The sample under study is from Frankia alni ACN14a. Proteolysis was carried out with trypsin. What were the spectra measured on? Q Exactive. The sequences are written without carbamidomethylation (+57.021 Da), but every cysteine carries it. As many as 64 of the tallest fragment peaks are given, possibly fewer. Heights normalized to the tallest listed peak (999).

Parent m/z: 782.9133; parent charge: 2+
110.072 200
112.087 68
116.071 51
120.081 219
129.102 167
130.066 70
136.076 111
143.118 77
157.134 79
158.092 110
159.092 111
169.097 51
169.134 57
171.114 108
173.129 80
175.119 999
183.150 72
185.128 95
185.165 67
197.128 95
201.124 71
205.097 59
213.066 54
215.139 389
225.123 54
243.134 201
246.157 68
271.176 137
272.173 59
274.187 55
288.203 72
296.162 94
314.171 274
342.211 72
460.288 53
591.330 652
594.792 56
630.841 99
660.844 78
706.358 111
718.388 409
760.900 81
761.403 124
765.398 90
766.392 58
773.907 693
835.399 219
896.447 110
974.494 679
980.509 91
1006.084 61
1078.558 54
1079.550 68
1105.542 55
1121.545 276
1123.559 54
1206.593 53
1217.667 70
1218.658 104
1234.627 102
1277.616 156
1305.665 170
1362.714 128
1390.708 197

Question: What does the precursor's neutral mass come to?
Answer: 1563.812 Da, from (m/z − 1.00728) × 2.

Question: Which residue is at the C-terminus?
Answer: Arginine, written R.

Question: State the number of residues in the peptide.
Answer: 13 residues.

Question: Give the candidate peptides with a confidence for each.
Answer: EIALFREDMTALR
P(correct): 0.99

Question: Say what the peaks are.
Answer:
175.119: y1
773.907: parent-H2O 2+
974.494: b8
591.330: y5
718.388: y12 2+
215.139: a2
1121.545: y9-NH3
314.171: b3
835.399: y7
120.081: Imm-F
243.134: b2
1390.708: b12
1305.665: y11-NH3
1277.616: b11
271.176: y2-NH3
1362.714: a12
706.358: y6
158.092: y1-NH3
1234.627: y10-NH3
185.128: int. IA
296.162: b3-H2O
157.134: int. IA-CO
342.211: y3-NH3
288.203: y2
112.087: Imm-R-NH3
594.792: b10-H2O 2+
1105.542: b9
225.123: b2-H2O
460.288: y4
1206.593: b10

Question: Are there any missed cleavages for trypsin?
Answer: Yes: after R6 (1 in all).

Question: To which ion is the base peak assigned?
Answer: The ion at m/z 175.119 is y1, corresponding to the last residue (R), charge 1+.

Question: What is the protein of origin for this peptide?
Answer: L-cysteine:1D-myo-inositol 2-amino-2-deoxy-alpha-D-glucopyranoside ligase (mshC, Q0RLV2), residues 79 to 91.